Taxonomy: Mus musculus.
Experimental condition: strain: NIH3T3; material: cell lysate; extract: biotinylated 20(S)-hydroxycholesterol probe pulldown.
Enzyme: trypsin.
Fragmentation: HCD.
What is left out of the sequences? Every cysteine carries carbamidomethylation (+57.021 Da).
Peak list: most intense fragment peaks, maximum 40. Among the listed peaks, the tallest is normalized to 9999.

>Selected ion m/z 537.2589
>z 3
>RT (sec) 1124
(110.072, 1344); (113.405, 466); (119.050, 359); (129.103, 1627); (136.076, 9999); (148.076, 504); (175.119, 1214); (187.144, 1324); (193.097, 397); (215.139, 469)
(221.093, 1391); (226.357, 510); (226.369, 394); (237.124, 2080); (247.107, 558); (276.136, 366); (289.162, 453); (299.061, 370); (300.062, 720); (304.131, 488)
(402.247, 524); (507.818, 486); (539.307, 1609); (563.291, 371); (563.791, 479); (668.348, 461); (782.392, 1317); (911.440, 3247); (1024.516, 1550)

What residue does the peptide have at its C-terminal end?
Arginine, R.

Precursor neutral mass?
1608.755 Da = 3 × (m/z − 1.00728).

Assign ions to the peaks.
y1 +R (175.119), y2 +N (289.162), y3 +L (402.247), y4 +H (539.307), y5 +E (668.348), y6 +N (782.392), y7 +E (911.440), y8 +L (1024.516), y9++ +T (563.291), b2 +YG (221.093), b3-H2O (304.131), a2 (193.097), internal TL-CO (187.144), internal TL (215.139), imm(H) (110.072), imm(Y) (136.076), y9++ isotope (563.791)

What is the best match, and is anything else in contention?
YGTYTLENEHLNR (99%)